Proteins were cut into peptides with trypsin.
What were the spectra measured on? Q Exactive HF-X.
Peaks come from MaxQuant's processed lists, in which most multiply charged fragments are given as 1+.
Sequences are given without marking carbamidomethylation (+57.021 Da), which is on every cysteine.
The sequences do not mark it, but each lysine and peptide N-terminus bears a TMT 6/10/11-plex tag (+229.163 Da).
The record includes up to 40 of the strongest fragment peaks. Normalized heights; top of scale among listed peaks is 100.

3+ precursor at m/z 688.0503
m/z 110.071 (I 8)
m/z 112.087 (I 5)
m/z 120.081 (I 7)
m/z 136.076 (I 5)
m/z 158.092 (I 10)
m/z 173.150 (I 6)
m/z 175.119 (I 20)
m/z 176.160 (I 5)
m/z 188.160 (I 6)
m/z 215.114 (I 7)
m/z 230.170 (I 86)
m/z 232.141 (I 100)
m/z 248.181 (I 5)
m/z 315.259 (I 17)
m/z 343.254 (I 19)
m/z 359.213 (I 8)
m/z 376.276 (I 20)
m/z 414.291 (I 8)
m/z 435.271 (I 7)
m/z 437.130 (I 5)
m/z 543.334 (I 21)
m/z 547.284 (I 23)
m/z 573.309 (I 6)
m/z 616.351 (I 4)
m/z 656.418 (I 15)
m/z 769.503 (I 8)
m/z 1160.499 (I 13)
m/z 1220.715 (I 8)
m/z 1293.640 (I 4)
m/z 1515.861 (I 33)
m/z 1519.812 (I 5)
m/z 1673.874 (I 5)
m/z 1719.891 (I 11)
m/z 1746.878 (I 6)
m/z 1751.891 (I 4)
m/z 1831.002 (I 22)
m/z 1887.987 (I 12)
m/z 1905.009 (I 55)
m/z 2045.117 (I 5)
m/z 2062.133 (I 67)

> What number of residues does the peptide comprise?
Length: 14 residues.

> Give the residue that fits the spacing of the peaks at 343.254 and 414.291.
That is a gap of 71.037, so it matches alanine (A) (residue mass 71.037).

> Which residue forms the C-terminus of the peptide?
Residue: arginine (R).

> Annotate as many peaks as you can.
imm. R-NH3 = 112.087 | y1-NH3 = 158.092 | y1 = 175.119 | y2-NH3 = 215.114 | intact tag = 230.170 | y2 = 232.141 | a1 = 315.259 | b1 = 343.254 | b2 = 414.291 | b3 = 543.334 | y5 = 547.284 | b4 = 656.418 | b5 = 769.503 | y9 = 1293.640 | b9 = 1515.861 | y11 = 1519.812 | y13 = 1719.891 | b12 = 1831.002 | precursor = 2062.133

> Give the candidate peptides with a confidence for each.
IAELLCKNDVTDGR [99%]

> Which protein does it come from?
RANBP2-like and GRIP domain-containing protein 1 (RGPD1, P0DJD0), residues 91 to 104; number of other genes with the same peptide: 6.

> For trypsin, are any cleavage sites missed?
Cleavage did not occur after K7; the total is 1.

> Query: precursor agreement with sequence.
Computed m/z 688.0504, giving -0.2 ppm error.